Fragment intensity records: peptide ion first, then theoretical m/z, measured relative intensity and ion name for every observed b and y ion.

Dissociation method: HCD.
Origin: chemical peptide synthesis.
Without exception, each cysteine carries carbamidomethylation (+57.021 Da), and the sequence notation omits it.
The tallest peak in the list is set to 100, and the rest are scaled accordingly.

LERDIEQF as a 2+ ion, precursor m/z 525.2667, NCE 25
1) 166.086 <46.0> (y1)
2) 243.134 <7.0> (b2)
3) 294.145 <16.0> (y2)
4) 314.177 <2.0> (b5^2+)
5) 378.698 <19.0> (b6^2+)
6) 399.235 <3.0> (b3)
7) 423.187 <2.0> (y3)
8) 442.727 <37.0> (b7^2+)
9) 514.262 <11.0> (b4)
10) 627.346 <39.0> (b5)
11) 756.389 <100.0> (b6)
12) 807.400 <6.0> (y6)
13) 884.447 <67.0> (b7)
14) 936.442 <3.0> (y7)

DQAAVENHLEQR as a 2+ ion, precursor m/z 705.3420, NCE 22
1) 175.119 <19.0> (y1)
2) 244.093 <47.0> (b2)
3) 303.178 <23.0> (y2)
4) 315.130 <90.0> (b3)
5) 386.167 <63.0> (b4)
6) 432.220 <39.0> (y3)
7) 512.762 <14.0> (y8^2+)
8) 545.304 <19.0> (y4)
9) 548.281 <52.0> (y9^2+)
10) 583.799 <100.0> (y10^2+)
11) 614.278 <11.0> (b6)
12) 647.829 <99.0> (y11^2+)
13) 682.363 <57.0> (y5)
14) 796.406 <51.0> (y6)
15) 865.380 <21.0> (b8)
16) 925.449 <97.0> (y7)
17) 978.464 <19.0> (b9)
18) 1024.517 <69.0> (y8)
19) 1095.554 <20.0> (y9)
20) 1107.506 <42.0> (b10)
21) 1166.591 <53.0> (y10)

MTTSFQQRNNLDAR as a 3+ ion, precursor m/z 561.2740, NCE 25
1) 233.095 <16.0> (b2)
2) 246.156 <19.0> (y2)
3) 429.731 <2.0> (y7^2+)
4) 493.760 <4.0> (y8^2+)
5) 557.789 <9.0> (y9^2+)
6) 631.323 <14.0> (y10^2+)
7) 674.839 <28.0> (y11^2+)
8) 725.363 <100.0> (y12^2+)
9) 775.887 <52.0> (y13^2+)

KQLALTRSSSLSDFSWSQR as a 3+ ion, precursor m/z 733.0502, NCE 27
1) 175.119 <20.9> (y1)
2) 257.161 <7.0> (b2)
3) 370.245 <4.7> (b3)
4) 390.210 <4.7> (y3)
5) 576.289 <7.0> (y4)
6) 593.351 <7.0> (b11^2+)
7) 663.321 <14.0> (y5)
8) 694.381 <16.3> (b13^2+)
9) 810.389 <16.3> (y6)
10) 822.392 <11.6> (y14^2+)
11) 878.934 <16.3> (y15^2+)
12) 914.453 <55.8> (y16^2+)
13) 925.416 <7.0> (y7)
14) 970.995 <100.0> (y17^2+)
15) 1012.448 <7.0> (y8)
16) 1035.024 <76.8> (y18^2+)

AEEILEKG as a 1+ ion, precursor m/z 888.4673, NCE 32
1) 201.087 <33.0> (b2)
2) 204.134 <20.0> (y2)
3) 330.130 <100.0> (b3)
4) 333.177 <13.0> (y3)
5) 443.214 <56.0> (b4)
6) 446.261 <24.0> (y4)
7) 556.298 <13.0> (b5)
8) 559.345 <9.0> (y5)
9) 685.340 <4.0> (b6)
10) 688.388 <5.0> (y6)

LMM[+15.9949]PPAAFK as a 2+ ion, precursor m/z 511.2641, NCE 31
1) 147.113 <8.0> (y1)
2) 245.132 <19.0> (b2)
3) 294.181 <2.0> (y2)
4) 315.684 <1.0> (y6^2+)
5) 365.218 <1.0> (y3)
6) 389.202 <17.0> (y7^2+)
7) 392.167 <8.0> (b3)
8) 454.722 <8.0> (y8^2+)
9) 533.308 <17.0> (y5)
10) 630.361 <100.0> (y6)
11) 777.396 <37.0> (y7)
12) 908.437 <5.0> (y8)

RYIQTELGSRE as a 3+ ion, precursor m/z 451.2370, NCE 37
1) 281.161 <3.0> (b4^2+)
2) 304.162 <2.0> (y2)
3) 320.172 <27.0> (b2)
4) 391.194 <8.0> (y3)
5) 433.256 <59.0> (b3)
6) 448.215 <100.0> (y4)
7) 481.259 <2.0> (b8^2+)
8) 561.299 <98.0> (y5)
9) 662.362 <17.0> (b5)
10) 690.342 <15.0> (y6)
11) 791.405 <33.0> (b6)

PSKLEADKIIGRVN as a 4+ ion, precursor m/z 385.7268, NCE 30
1) 133.061 <8.0> (y1)
2) 157.097 <5.0> (b3^2+)
3) 185.092 <5.0> (b2)
4) 232.129 <2.0> (y2)
5) 279.672 <6.0> (y5^2+)
6) 313.187 <20.0> (b3)
7) 328.190 <7.0> (b9^3+)
8) 365.885 <2.0> (b10^3+)
9) 371.193 <11.0> (b7^2+)
10) 388.230 <6.0> (y3)
11) 400.261 <8.0> (y7^2+)
12) 426.271 <7.0> (b4)
13) 435.240 <29.0> (b8^2+)
14) 436.926 <3.0> (b12^3+)
15) 445.252 <100.0> (y4)
16) 481.616 <7.0> (y13^3+)
17) 491.782 <8.0> (b9^2+)
18) 493.293 <6.0> (y9^2+)
19) 555.314 <5.0> (b5)
20) 557.814 <4.0> (y10^2+)
21) 558.336 <94.0> (y5)
22) 614.356 <12.0> (y11^2+)
23) 626.351 <7.0> (b6)
24) 671.420 <16.0> (y6)
25) 741.378 <13.0> (b7)
26) 869.473 <6.0> (b8)

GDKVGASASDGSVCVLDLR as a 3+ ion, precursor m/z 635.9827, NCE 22
1) 175.119 <3.4> (y1)
2) 288.203 <20.2> (y2)
3) 301.151 <2.2> (b3)
4) 308.195 <2.2> (y5^2+)
5) 388.210 <29.2> (y6^2+)
6) 400.219 <5.6> (b4)
7) 403.230 <20.2> (y3)
8) 437.744 <15.7> (y7^2+)
9) 444.707 <2.2> (b10^2+)
10) 457.241 <2.2> (b5)
11) 473.217 <4.5> (b11^2+)
12) 481.260 <3.4> (y8^2+)
13) 509.771 <3.4> (y9^2+)
14) 516.314 <38.2> (y4)
15) 516.733 <7.9> (b12^2+)
16) 528.278 <6.7> (b6)
17) 566.267 <12.4> (b13^2+)
18) 567.285 <2.2> (y10^2+)
19) 610.801 <5.6> (y11^2+)
20) 615.382 <32.6> (y5)
21) 646.283 <10.1> (b14^2+)
22) 686.347 <7.9> (b8)
23) 695.817 <9.0> (b15^2+)
24) 752.359 <4.5> (b16^2+)
25) 753.865 <2.2> (y15^2+)
26) 773.379 <4.5> (b9)
27) 775.413 <100.0> (y6)
28) 803.399 <3.4> (y16^2+)
29) 809.872 <10.1> (b17^2+)
30) 874.482 <19.1> (y7)
31) 888.406 <6.7> (b10)
32) 945.427 <5.6> (b11)
33) 961.514 <4.5> (y8)
34) 1018.535 <6.7> (y9)
35) 1032.459 <18.0> (b12)
36) 1131.528 <11.2> (b13)
37) 1133.562 <3.4> (y10)